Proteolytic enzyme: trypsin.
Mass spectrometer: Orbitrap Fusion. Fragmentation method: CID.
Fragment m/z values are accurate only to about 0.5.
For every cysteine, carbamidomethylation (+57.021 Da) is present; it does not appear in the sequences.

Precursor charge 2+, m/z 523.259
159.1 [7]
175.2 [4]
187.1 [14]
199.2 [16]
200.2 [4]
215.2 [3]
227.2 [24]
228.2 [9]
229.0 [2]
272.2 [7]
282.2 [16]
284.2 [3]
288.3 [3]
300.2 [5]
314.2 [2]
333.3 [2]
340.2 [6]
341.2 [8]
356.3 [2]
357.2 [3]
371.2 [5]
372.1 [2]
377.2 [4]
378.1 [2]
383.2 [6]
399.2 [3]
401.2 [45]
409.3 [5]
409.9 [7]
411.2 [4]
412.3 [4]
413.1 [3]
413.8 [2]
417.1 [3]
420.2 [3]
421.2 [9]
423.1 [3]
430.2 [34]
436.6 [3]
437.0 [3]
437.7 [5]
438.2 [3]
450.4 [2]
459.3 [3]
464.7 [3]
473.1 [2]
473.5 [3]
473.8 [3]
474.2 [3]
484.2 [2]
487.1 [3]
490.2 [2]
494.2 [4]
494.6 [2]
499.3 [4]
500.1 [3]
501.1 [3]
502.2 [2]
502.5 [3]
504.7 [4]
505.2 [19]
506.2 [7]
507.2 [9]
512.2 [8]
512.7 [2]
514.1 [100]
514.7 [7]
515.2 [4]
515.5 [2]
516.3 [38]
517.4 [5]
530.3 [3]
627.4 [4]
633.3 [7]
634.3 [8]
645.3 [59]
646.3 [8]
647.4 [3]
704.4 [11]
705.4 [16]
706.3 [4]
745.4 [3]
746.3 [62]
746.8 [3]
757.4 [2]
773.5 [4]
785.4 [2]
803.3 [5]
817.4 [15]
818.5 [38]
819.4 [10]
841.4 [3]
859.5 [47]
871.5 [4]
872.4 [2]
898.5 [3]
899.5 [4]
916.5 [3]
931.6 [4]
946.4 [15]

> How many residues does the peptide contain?
It contains 9 residues.

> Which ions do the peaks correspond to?
- y1+, 175.2
- y4+, 516.3
- y5+, 645.3
- y6+, 746.3
- y7+, 859.5
- y7++, 430.2
- y8+, 946.4
- b2+, 187.1
- b3+, 300.2
- b5+, 530.3
- b8+, 871.5
- y4-NH3+, 499.3
- y7-H2O+, 841.4
- y7-H2O++, 421.2
- b3-H2O+, 282.2
- b5-H2O+, 512.2
- a3+, 272.2
- y3+ or b4+, 401.2
- prec-H2O++, 514.1
- y4+ iso1, 517.4
- y5+ iso1, 646.3
- b8+ iso1, 872.4

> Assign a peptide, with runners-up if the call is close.
VSLTEDPER (prob. 99%)